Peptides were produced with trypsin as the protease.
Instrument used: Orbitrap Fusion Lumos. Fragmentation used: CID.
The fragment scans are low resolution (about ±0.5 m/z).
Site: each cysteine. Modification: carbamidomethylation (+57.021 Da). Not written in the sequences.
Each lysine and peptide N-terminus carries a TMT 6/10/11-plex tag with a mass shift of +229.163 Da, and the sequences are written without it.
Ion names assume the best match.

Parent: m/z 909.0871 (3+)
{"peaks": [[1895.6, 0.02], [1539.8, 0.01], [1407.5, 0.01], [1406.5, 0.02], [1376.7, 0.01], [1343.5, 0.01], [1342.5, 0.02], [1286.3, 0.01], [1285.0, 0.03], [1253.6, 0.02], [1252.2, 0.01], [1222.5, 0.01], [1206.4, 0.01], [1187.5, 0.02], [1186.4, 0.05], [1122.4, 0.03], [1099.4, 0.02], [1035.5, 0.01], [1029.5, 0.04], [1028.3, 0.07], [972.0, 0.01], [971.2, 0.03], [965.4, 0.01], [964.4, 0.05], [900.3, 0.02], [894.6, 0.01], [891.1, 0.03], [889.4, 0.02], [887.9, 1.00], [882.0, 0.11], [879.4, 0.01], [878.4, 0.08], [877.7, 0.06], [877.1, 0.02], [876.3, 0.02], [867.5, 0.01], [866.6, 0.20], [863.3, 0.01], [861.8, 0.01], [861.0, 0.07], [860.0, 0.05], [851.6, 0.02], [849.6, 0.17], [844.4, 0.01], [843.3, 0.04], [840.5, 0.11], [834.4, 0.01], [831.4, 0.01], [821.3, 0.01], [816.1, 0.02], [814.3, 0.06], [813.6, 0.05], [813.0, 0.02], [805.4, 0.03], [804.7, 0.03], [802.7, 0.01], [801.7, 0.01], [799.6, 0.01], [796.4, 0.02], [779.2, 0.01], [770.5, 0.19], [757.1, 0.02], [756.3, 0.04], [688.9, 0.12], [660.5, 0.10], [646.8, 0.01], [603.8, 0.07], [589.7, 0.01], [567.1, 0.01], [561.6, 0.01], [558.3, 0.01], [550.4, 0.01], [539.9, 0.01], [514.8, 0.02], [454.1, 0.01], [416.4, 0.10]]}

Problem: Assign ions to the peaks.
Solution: 971.2 -> y8, 1028.3 -> y9, 1099.4 -> y10, 1186.4 -> y11, 416.4 -> b3++, 603.8 -> b6++, 660.5 -> b7++, 688.9 -> b8++, 770.5 -> b9++, 849.6 -> b11++, 878.4 -> b12++, 840.5 -> b11-H2O++, 972.0 -> y8 isotope, 1029.5 -> y9 isotope, 1187.5 -> y11 isotope

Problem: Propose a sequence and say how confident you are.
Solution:
#1 KEDSCQLGYSAGPCM[Oxidation]GM[Oxidation]TSR (99%)

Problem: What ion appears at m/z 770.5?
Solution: m/z 770.5 = b9++; the first 9 residues (KEDSCQLGY), charge 2+.

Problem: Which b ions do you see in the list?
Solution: b3, b6, b7, b8, b9, b11 and b12.

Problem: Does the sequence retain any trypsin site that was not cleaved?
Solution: Missed after K1; count 1.

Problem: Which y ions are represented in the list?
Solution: y8, y9, y10 and y11.